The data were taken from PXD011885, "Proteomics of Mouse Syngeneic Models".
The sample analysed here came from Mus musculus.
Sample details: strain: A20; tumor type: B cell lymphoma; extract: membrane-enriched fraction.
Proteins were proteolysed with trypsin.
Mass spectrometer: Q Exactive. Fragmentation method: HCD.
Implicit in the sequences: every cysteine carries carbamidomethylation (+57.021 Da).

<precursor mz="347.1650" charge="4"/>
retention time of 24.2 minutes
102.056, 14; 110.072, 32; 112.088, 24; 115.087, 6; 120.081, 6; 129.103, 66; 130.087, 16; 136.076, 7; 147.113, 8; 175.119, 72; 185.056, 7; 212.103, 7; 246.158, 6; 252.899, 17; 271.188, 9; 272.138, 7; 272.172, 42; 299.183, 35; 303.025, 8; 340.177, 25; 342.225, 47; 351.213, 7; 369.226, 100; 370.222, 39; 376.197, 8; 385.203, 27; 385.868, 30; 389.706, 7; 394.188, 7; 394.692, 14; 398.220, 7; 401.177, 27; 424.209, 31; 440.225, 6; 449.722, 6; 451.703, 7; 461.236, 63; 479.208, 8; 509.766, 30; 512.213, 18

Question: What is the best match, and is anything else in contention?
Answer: DDRTEERDPPR
Estimated probability: 0.90

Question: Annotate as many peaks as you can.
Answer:
* 175.119 = y1
* 272.172 = y2
* 369.226 = y3
* 385.203 = y6²⁺
* 449.722 = y7²⁺
* 385.868 = y9³⁺
* 424.209 = y10³⁺
* 451.703 = b7²⁺
* 351.213 = y3-H2O
* 376.197 = y6-H2O²⁺
* 401.177 = internal-ERD
* 102.056 = imm. E
* 112.088 = imm. R-NH3